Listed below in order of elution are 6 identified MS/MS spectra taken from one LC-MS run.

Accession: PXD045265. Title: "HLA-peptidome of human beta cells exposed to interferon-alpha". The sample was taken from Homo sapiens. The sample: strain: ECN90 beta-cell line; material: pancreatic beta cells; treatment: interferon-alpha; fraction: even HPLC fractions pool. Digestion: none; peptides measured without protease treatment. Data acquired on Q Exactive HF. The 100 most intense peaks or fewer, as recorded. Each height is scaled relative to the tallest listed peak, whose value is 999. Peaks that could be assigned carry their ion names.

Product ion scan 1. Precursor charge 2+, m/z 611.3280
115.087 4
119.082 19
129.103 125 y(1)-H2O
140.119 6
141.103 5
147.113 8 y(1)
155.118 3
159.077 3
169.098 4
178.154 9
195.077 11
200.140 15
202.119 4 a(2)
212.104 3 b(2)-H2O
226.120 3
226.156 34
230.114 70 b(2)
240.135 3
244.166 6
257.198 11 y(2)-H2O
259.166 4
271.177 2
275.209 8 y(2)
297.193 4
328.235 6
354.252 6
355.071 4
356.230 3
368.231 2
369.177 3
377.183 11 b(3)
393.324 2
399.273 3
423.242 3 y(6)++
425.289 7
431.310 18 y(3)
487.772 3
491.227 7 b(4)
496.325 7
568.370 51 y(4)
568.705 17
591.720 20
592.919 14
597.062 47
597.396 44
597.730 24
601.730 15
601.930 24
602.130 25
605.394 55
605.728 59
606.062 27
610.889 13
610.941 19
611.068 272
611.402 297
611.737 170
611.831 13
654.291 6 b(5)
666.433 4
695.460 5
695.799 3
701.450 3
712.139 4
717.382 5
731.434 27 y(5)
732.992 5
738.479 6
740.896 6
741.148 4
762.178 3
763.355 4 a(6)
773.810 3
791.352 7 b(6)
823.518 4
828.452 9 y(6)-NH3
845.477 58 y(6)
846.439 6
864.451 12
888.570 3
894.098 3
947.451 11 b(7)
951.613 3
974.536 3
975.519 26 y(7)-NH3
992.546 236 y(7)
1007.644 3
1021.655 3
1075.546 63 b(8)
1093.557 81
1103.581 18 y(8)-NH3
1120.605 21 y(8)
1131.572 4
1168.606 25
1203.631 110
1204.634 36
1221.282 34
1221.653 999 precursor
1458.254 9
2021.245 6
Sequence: TQFNYHRKK, probability 99%
Intensity explained: 51%; From protein: Structural maintenance of chromosomes protein 1A (SMC1A, Q14683); Location: 182-190; Protein's organism: Homo sapiens; Order taken from the database: none

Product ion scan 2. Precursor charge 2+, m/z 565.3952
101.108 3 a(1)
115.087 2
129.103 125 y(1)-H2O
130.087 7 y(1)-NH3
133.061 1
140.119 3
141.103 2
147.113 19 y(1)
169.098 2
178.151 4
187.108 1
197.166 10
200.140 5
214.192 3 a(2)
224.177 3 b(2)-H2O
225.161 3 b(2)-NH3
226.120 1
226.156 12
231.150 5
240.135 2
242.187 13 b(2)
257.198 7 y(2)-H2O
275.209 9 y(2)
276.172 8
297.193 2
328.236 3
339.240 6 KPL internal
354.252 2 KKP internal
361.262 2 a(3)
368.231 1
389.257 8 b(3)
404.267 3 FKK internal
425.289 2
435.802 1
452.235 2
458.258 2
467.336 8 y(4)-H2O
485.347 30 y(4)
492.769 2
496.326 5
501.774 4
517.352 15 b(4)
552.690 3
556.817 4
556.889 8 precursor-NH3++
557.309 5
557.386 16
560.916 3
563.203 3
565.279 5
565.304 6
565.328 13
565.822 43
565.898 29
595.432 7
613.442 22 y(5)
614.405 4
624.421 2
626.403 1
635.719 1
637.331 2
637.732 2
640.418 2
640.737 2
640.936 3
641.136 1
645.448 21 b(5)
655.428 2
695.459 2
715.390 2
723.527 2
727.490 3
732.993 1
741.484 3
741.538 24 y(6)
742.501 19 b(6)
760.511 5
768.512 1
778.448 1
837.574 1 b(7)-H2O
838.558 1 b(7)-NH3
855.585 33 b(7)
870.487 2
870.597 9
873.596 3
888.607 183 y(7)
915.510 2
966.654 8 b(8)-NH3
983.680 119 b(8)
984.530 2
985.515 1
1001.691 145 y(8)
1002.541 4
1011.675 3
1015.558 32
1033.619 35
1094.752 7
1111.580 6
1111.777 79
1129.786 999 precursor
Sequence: KIFKKPLKK, probability 99%
Intensity explained: 80%; From protein: Stromal interaction molecule 1 (STIM1, Q13586); Location: 677-685; Protein's organism: Homo sapiens; Order taken from the database: none

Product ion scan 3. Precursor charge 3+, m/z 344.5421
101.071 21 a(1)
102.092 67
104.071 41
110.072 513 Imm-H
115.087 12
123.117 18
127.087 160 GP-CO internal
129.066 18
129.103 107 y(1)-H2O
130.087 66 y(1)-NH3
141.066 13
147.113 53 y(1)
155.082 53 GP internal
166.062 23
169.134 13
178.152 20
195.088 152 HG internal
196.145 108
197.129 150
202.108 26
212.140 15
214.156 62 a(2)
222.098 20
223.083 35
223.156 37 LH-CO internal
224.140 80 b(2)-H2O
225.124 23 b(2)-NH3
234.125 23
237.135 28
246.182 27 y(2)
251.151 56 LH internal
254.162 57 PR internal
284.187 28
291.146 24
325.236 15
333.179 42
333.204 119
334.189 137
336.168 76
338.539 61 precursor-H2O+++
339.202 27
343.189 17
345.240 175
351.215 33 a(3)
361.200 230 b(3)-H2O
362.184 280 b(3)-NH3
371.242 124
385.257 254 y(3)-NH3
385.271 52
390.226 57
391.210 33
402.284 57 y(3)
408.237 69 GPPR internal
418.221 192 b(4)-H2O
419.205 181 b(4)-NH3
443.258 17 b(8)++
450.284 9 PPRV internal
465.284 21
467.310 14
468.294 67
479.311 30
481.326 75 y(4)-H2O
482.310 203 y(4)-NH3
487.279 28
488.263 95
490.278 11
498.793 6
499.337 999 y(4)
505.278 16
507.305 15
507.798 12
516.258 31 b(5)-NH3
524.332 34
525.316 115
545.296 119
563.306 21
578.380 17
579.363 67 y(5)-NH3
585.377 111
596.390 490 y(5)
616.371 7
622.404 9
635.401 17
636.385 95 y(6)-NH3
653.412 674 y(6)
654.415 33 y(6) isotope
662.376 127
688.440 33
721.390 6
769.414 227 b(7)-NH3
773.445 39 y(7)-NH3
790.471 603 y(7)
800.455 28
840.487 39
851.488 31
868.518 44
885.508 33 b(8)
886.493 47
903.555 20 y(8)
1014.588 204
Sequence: QLHGPPRVK, probability 99%
Intensity explained: 69%; From protein: Basigin (BSG, P35613); Location: 216-224; Protein's organism: Homo sapiens; Order taken from the database: none

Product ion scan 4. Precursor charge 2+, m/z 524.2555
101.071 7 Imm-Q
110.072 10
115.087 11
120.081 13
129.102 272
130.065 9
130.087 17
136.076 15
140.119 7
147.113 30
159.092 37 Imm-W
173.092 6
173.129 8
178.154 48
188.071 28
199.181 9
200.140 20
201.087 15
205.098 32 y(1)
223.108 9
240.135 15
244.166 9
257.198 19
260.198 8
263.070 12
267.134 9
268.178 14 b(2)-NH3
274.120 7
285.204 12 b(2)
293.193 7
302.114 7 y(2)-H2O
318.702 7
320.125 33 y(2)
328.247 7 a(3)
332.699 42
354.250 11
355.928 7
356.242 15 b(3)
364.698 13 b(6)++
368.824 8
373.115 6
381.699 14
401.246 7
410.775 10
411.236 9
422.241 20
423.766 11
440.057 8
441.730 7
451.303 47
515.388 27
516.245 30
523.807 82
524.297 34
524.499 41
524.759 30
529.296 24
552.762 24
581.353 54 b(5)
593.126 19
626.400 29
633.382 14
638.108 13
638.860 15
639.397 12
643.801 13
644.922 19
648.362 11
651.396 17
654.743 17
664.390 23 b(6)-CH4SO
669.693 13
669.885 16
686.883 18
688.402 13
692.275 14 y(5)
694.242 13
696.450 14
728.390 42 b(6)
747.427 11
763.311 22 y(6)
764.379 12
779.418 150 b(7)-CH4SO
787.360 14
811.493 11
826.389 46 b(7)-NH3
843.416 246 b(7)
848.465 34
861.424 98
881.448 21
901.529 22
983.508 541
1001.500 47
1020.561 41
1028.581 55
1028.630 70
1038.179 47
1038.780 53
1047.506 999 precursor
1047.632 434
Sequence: KRAPQM[+15.9949]DW, probability 90%
Intensity explained: 38%; Order taken from the database: K1-R2, P4-Q5

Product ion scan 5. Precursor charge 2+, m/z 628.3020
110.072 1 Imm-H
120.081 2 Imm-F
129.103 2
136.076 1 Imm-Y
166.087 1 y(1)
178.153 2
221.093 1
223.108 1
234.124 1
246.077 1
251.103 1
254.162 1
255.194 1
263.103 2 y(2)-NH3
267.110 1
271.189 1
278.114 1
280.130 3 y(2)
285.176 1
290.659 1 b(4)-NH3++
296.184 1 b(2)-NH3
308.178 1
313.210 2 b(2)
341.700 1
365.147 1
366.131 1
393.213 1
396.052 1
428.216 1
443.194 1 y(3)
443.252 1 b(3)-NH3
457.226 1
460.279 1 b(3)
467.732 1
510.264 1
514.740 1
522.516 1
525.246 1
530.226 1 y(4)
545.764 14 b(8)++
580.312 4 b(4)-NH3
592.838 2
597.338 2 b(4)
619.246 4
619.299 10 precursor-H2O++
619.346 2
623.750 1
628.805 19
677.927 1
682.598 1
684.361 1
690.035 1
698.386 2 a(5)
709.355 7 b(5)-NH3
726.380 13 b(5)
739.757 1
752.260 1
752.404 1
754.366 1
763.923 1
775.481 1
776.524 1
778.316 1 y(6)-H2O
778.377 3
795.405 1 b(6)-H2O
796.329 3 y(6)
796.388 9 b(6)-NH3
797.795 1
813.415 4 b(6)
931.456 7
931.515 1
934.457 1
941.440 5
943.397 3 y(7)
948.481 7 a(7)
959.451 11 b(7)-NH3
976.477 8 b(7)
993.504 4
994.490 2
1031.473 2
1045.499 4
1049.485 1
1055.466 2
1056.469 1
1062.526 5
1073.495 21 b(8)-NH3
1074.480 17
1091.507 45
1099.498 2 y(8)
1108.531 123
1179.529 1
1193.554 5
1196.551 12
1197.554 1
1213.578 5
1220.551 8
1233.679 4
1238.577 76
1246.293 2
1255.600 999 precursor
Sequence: RRFHESYNF, probability 90%
Intensity explained: 75%; From protein: Histone acetyltransferase KAT7 (KAT7, O95251); Location: 173-181; Protein's organism: Homo sapiens; Order taken from the database: none

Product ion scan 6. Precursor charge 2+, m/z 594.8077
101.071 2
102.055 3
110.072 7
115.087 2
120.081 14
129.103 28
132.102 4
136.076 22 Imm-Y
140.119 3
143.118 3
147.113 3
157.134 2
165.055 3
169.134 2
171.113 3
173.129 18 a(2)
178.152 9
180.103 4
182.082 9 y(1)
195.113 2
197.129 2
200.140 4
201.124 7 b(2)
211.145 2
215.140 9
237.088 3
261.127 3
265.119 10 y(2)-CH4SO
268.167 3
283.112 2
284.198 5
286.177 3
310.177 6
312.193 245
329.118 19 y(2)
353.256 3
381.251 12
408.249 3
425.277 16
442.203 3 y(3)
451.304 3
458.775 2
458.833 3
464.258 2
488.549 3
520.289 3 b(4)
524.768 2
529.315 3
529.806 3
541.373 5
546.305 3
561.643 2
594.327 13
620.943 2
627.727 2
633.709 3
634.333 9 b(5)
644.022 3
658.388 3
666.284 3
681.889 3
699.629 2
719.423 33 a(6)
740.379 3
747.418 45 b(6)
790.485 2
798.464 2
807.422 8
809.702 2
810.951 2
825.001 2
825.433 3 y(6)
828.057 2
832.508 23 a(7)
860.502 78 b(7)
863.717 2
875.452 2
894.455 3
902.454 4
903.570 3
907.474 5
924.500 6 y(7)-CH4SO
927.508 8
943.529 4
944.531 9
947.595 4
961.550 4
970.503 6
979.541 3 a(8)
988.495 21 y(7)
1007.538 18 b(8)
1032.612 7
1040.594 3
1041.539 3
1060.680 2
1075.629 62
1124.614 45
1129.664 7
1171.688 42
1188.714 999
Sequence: SLYRNILM[+15.9949]Y, probability 90%
Intensity explained: 16%; From protein: ATPase family AAA domain-containing protein 3A (ATAD3A, Q9NVI7); Location: 343-351; Protein's organism: Homo sapiens; Order taken from the database: S1-L2